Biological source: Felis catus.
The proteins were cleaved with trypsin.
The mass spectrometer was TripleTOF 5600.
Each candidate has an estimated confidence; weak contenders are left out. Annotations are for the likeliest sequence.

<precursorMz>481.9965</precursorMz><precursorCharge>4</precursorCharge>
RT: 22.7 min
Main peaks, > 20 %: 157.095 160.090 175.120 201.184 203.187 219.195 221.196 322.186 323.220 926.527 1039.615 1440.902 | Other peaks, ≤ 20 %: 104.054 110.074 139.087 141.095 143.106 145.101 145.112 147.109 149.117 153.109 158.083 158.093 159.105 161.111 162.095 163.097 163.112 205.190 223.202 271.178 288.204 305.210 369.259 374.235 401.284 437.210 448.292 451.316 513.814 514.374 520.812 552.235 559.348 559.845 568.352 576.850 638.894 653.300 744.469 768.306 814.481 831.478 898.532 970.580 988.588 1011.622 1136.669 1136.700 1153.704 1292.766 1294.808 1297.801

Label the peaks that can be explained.
y1 175.120, y2 322.186, b3++ 448.292, y1-NH3 158.093, y6 768.306, b4++ 513.814, whole tag 305.210, y3 437.210, b1++ 369.259, y4 552.235, M immonium 104.054, y5 653.300

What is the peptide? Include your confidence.
1. (itraq8)-K(itraq8)TGMMDTDDFR, probability 99%